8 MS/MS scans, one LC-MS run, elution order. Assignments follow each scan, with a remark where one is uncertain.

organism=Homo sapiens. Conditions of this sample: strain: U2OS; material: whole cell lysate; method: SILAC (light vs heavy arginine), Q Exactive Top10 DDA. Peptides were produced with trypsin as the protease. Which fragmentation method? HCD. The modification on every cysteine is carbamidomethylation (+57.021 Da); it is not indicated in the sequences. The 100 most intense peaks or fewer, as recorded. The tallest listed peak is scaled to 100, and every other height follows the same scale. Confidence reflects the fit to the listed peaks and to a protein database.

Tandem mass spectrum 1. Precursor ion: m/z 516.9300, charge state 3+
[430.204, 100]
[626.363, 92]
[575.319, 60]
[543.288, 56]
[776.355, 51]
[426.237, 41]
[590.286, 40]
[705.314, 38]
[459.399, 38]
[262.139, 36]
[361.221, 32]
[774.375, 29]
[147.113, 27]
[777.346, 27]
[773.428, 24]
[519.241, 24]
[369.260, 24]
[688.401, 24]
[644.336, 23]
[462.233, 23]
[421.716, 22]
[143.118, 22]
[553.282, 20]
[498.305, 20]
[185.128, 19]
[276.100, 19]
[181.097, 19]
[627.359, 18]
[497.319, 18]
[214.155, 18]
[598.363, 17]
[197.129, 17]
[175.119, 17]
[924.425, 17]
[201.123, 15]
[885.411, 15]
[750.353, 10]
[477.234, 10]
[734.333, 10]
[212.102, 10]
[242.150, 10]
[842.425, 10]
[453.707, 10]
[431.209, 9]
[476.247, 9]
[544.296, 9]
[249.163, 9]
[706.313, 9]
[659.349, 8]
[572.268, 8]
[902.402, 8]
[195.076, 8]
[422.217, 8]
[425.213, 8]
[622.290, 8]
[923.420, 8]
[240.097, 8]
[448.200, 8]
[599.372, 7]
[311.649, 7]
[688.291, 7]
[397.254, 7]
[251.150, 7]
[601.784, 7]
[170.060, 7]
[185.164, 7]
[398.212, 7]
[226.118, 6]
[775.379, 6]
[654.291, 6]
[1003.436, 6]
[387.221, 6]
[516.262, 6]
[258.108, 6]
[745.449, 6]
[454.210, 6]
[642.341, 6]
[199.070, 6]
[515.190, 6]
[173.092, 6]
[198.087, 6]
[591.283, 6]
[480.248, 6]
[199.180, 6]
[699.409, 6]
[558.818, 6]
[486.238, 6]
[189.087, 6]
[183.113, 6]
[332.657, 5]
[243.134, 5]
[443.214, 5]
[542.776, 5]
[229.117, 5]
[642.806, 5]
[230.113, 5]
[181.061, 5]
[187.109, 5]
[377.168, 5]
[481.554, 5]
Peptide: RVLQQ[Deamidated]FADNDVSR (moderate); RVLQ[Deamidated]QFADNDVSR (very weak)
The site of the modification is ambiguous.
Precursor neutral mass: 1547.768 Da
Explained peaks (top candidate):
175.119	y1
230.113	y4-17^2
249.163	b4^2
361.221	y3
369.260	b3
387.221	b6^2
453.707	y8-17^2
454.210	y8-17^2+i
476.247	y4
480.248	b8^2
497.319	b4
590.286	y5
598.363	a5
626.363	b5
688.291	y6-17
705.314	y6
706.313	y6+i
773.428	b6
776.355	y7
923.420	y8

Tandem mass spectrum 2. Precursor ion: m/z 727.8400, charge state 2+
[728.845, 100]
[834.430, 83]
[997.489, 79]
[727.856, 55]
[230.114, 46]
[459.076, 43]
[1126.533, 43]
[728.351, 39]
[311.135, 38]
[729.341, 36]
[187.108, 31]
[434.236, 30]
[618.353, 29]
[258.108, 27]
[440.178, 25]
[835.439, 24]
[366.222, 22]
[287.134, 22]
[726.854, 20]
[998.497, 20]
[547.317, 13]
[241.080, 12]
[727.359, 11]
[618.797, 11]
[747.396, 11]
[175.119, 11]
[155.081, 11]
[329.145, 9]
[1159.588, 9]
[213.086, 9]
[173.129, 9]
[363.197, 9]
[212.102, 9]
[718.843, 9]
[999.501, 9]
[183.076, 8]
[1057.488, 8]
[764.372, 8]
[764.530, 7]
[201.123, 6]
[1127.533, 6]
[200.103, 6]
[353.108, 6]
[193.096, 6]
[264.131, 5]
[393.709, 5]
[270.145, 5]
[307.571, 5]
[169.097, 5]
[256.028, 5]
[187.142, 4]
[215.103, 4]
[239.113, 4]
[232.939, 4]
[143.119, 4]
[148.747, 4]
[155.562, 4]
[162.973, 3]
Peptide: EAQQ[Deamidated]YSEALASTR (very strong)
Precursor mass error: -2.1 ppm | Precursor neutral mass: 1453.665 Da
Explained peaks:
175.119	y1
183.076	b2-18
200.103	int. AQ
230.114	int. QQ[Deamidated]-28
258.108	int. QQ[Deamidated]
311.135	b3-18
329.145	b3
363.197	y3
434.236	y4
440.178	b4-18
547.317	y5
618.353	y6
618.797	y11-18^2
747.396	y7
834.430	y8
835.439	y8+i
997.489	y9
998.497	y9+i
999.501	y9+2i
1126.533	y10
1127.533	y10+i

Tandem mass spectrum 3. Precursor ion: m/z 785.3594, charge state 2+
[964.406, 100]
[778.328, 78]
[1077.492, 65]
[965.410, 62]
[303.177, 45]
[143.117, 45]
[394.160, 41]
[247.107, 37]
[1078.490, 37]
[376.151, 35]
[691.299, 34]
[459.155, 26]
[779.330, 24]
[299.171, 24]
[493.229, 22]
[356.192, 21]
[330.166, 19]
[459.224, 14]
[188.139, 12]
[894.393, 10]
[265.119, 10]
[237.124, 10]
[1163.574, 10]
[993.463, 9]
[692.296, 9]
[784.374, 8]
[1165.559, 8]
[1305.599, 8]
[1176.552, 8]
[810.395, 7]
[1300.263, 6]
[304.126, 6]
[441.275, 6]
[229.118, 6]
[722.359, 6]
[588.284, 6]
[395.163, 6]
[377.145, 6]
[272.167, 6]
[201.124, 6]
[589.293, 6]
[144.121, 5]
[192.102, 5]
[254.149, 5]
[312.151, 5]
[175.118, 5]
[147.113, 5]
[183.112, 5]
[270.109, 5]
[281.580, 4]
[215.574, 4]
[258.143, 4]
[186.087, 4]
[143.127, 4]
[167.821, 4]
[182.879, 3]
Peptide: YTQ[Deamidated]VLWSGSEDQR (very strong)
Precursor mass error: -4.1 ppm | Precursor neutral mass: 1568.704 Da
Explained peaks:
175.118	y1
201.124	int. Q[Deamidated]V-28
229.118	int. Q[Deamidated]V
237.124	a2
247.107	b2-18
265.119	b2
303.177	y2
330.166	int. TQ[Deamidated]V
376.151	b3-18
394.160	b3
395.163	b3+i
493.229	b4
691.299	y6
778.328	y7
779.330	y7+i
964.406	y8
965.410	y8+i
1077.492	y9
1078.490	y9+i
1176.552	y10
1305.599	y11

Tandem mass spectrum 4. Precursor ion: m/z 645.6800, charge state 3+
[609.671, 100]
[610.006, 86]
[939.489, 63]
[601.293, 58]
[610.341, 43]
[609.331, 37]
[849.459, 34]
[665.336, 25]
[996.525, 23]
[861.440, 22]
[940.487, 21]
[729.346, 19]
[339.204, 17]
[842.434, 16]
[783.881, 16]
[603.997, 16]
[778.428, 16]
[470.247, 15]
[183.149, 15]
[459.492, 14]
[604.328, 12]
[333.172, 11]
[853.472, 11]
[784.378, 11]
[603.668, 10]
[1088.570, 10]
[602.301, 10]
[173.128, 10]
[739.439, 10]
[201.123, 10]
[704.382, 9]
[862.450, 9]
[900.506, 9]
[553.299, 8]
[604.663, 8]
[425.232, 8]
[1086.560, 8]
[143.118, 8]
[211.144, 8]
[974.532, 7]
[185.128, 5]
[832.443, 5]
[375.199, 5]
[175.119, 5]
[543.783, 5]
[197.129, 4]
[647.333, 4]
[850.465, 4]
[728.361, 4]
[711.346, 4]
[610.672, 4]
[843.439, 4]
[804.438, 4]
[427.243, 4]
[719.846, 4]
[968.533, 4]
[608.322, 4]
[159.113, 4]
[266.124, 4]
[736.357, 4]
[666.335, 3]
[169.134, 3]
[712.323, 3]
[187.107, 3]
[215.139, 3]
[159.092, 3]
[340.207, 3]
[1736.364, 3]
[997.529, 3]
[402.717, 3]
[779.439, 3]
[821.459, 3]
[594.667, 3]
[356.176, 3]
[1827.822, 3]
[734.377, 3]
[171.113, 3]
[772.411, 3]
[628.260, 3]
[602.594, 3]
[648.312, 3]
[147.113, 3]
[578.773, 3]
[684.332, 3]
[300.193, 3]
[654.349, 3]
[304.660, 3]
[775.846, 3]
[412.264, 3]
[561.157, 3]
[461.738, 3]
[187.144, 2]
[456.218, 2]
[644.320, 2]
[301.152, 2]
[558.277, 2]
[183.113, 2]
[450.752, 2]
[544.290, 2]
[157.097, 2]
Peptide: HQTLQGLAFPLQPEAQ[Deamidated]R (strong)
Precursor mass error: +8.9 ppm | Precursor neutral mass: 1934.018 Da
Explained peaks:
143.118	int. GL-28
171.113	int. GL
175.119	y1
183.149	int. PL-28
185.128	int. LA
187.144	int. TL-28
197.129	int. TL-18
211.144	int. PL
215.139	int. TL
266.124	b2
301.152	y5^2
304.660	b5^2
333.172	b6^2
339.204	int. PLQ
340.207	int. PLQ+i
356.176	y6-18^2
375.199	y3
425.232	b8^2
461.738	y8-17^2
470.247	y8^2
543.783	y9^2
601.293	y5
602.301	y5+i
608.322	b5
647.333	b6-18
648.312	b6-17
665.336	b6
666.335	b6+i
711.346	y6-18
712.323	y6-17
729.346	y6
778.428	b7
821.459	a8
832.443	b8-17
842.434	y7
843.439	y7+i
849.459	b8
850.465	b8+i
939.489	y8
940.487	y8+i
968.533	a9
996.525	b9
997.529	b9+i
1086.560	y9

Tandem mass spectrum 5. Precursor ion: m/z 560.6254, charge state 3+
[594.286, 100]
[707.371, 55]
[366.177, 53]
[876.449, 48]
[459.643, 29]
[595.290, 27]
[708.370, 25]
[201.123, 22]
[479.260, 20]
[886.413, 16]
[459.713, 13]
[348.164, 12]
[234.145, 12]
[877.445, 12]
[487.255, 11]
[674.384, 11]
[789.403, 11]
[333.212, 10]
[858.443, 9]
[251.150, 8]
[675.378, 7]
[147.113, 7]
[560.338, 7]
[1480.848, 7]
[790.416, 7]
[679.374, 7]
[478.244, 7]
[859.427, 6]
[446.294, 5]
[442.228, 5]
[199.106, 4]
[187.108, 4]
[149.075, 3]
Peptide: DIHLDLPSN[Deamidated]NNLVSK (moderate); DIHLDLPSNNN[Deamidated]LVSK (very weak); DIHLDLPSNN[Deamidated]NLVSK (very weak)
The site of the modification is ambiguous.
Precursor neutral mass: 1678.854 Da
Explained peaks (top candidate):
147.113	y1
187.108	int. VS
201.123	a2
234.145	y2
251.150	int. IH
333.212	y3
348.164	b3-18
366.177	b3
446.294	y4
478.244	y9-18^2
479.260	b4
487.255	y9^2
594.286	b5
595.290	b5+i
674.384	y6
679.374	a6
707.371	b6
708.370	b6+i
789.403	y7
876.449	y8
877.445	y8+i

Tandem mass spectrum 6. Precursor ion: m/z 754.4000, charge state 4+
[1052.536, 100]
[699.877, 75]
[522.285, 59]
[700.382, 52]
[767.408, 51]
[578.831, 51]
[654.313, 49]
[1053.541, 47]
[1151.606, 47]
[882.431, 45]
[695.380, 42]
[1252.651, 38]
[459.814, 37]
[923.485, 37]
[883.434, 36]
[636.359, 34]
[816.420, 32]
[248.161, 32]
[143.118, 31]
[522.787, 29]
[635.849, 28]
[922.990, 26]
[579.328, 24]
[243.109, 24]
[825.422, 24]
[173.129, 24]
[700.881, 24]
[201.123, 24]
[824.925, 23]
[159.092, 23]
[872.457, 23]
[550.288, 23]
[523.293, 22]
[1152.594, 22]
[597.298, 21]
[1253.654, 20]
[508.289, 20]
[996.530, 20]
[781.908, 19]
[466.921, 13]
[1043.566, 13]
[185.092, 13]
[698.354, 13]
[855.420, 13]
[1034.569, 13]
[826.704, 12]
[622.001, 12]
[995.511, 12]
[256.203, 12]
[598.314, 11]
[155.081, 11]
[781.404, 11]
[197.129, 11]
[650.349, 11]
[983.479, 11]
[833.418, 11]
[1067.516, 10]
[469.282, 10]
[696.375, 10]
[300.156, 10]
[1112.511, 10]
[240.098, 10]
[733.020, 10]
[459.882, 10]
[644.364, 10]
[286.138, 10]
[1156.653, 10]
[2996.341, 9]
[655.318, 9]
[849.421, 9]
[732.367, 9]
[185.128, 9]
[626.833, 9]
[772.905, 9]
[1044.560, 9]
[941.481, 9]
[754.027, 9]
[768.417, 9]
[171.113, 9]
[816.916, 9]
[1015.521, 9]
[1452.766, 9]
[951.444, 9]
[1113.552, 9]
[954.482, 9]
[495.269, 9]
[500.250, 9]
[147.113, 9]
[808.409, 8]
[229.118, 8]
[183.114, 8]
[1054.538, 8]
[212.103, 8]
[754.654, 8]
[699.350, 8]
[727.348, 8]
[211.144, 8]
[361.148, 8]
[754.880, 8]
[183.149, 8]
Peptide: PGPSRPGPSPLINQYSLTVGLDLGPHDTK isolated at M+1 (strong)
Precursor neutral mass: 3013.571 Da (M+1 peak)
Explained peaks:
143.118	int. GL-28
147.113	y1
155.081	b2
171.113	int. GL
173.129	int. SL-28
183.114	int. SL-18
183.149	int. PL-28
185.092	int. PS
201.123	int. SL
211.144	int. PL
229.118	int. LD
243.109	int. NQ
248.161	y2
286.138	int. GLD
495.269	b5
500.250	y4
522.285	b11^2
522.787	b11^2+i
523.293	b11^2+2i
578.831	b12^2
579.328	b12^2+i
597.298	y5
626.833	y12^2
635.849	b13^2
654.313	y6
655.318	y6+i
695.380	y19^3
699.877	b14^2
700.382	b14^2+i
700.881	b14^2+2i
767.408	y7
768.417	y7+i
772.905	b15-17^2
781.404	b15^2
781.908	b15^2+i
808.409	y15^2
816.420	b16-17^2
816.916	b16-17^2+i
824.925	b16^2
825.422	b16^2+i
833.418	b9
872.457	y16^2
882.431	y8
883.434	y8+i
922.990	b18-18^2
923.485	b18-17^2
995.511	y9
1043.566	b11
1052.536	y10
1053.541	y10+i
1054.538	y10+2i
1151.606	y11
1156.653	b12
1252.651	y12
1253.654	y12+i
1452.766	y14

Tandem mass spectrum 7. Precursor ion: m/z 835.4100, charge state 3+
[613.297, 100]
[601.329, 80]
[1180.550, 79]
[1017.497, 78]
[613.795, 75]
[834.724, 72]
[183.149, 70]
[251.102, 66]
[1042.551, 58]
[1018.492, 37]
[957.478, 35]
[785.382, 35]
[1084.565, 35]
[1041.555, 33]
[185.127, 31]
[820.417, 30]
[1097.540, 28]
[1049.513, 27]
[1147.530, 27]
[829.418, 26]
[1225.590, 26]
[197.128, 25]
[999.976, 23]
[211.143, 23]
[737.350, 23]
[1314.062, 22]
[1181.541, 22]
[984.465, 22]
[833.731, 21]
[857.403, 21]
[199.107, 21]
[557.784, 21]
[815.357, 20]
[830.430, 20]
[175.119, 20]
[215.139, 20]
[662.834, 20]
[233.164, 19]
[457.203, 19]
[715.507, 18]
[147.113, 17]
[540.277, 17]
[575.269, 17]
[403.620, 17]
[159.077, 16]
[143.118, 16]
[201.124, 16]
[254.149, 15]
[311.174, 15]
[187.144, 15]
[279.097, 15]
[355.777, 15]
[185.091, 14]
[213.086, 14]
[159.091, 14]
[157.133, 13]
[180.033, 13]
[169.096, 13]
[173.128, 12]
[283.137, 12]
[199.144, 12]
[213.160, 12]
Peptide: PLSN[Deamidated]AYHELAQVYSTNNPSELR (strong)
Precursor mass error: +4.1 ppm | Precursor neutral mass: 2503.208 Da
Explained peaks:
175.119	y1
183.149	a2
211.143	b2
457.203	b8^2
601.329	y5
613.297	b11^2
613.795	b11^2+i
662.834	b12^2
829.418	y7
1017.497	y9
1018.492	y9+i
1097.540	b10
1147.530	y20^2
1180.550	y10
1225.590	b11

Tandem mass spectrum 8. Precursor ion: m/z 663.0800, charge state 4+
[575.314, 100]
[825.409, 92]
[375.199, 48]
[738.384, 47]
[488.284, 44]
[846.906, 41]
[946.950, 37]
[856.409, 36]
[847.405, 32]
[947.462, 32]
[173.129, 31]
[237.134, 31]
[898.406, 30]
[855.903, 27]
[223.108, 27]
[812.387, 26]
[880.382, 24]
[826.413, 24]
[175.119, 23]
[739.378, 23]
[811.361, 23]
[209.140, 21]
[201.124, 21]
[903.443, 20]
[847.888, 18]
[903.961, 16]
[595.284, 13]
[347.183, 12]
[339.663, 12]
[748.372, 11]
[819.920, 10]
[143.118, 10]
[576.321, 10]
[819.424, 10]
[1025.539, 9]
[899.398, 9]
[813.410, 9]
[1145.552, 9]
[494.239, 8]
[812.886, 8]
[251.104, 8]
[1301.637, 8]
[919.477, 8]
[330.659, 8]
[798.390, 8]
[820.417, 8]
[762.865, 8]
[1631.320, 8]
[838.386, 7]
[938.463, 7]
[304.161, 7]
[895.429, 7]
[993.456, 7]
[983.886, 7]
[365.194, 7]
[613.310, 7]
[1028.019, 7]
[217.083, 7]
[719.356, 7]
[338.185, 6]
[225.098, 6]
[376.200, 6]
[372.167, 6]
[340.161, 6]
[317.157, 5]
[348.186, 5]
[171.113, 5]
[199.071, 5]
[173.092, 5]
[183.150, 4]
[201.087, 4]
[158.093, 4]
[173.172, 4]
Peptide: HVQETTDSILSHFQSLSYSLAER isolated at M+1 (strong)
Precursor neutral mass: 2648.291 Da (M+1 peak)
Explained peaks:
158.093	y1-17
173.092	int. AE-28
173.129	int. SI-28
175.119	y1
199.071	int. TD-18
201.087	int. AE
201.124	int. SI
209.140	a2
217.083	int. TD
223.108	int. SY-28
225.098	int. SH
237.134	b2
251.104	int. SY
304.161	y2
338.185	int. LSH
339.663	b6-18^2
340.161	b6-18^2+i
347.183	b3-18
348.186	b3-18+i
365.194	b3
372.167	int. SHF
375.199	y3
376.200	y3+i
488.284	y4
494.239	b4
575.314	y5
576.321	y5+i
595.284	b5
613.310	y16^3
719.356	y12^2
738.384	y6
748.372	b13^2
762.865	y13^2
811.361	b7
812.387	b14^2
812.886	b14^2+i
819.424	y14^2
819.920	y14^2+i
820.417	y14^2+2i
825.409	y7
826.413	y7+i
846.906	b15-18^2
847.405	b15-18^2+i
855.903	b15^2
856.409	b15^2+i
880.382	b8-18
898.406	b8
903.443	b16-18^2
919.477	y16^2
946.950	b17-18^2
993.456	b9-18
1025.539	y9